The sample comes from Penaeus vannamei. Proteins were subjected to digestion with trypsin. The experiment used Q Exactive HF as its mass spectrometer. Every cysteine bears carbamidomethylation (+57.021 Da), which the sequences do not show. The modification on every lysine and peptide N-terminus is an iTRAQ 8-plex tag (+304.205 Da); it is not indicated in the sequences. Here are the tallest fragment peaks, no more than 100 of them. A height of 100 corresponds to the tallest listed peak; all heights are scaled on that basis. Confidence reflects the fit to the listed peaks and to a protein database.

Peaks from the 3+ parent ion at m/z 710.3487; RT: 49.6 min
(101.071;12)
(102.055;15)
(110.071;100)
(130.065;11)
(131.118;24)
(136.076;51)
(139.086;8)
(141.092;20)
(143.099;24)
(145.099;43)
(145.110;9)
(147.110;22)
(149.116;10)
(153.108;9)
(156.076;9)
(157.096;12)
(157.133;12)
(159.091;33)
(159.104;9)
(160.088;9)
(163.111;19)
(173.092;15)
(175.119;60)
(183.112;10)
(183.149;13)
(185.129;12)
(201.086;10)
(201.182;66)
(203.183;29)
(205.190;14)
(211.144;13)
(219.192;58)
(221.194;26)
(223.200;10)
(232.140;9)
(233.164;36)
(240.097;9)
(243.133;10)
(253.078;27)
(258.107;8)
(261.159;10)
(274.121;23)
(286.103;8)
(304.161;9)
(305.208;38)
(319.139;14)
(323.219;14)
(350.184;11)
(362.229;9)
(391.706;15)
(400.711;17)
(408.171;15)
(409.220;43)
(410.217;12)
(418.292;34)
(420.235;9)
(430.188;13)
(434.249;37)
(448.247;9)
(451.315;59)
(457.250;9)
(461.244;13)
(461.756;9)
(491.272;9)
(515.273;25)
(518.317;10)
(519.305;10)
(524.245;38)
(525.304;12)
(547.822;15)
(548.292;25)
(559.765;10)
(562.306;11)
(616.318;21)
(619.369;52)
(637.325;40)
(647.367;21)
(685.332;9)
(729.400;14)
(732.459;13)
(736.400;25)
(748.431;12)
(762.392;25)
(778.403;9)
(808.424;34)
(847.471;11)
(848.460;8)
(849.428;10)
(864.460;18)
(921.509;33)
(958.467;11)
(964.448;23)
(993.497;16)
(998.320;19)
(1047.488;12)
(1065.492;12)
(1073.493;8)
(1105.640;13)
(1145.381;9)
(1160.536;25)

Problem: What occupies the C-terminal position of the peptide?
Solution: Arginine [R].

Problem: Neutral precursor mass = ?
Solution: The m/z less the proton mass (1.00728), all multiplied by 3, is 2128.024 Da.

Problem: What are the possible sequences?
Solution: ENVDSDTAEQVIDSFR
ID confidence: confident

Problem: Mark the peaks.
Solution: 175.119 -> y_1; 409.220 -> y_3; 524.245 -> y_4; 637.325 -> y_5; 736.400 -> y_6; 864.460 -> y_7; 993.497 -> y_8; 434.249 -> b_1; 548.292 -> b_2; 647.367 -> b_3; 762.392 -> b_4; 849.428 -> b_5; 964.448 -> b_6; 1065.492 -> b_7; 1047.488 -> b_7-18; 619.369 -> a_3; 101.071 -> imm Q; 102.055 -> imm E

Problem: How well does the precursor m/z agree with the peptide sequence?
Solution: Calculated m/z: 710.3482; error: +0.7 ppm.

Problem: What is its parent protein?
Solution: Alpha-actinin, sarcomeric (C7M84_009022, A0A3R7SS49), residues 134 to 149.

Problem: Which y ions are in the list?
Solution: y1, y3, y4, y5, y6, y7 and y8.

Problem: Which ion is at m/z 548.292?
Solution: m/z 548.292 is due to b_2, that is, the first 2 residues (EN), charge 1+.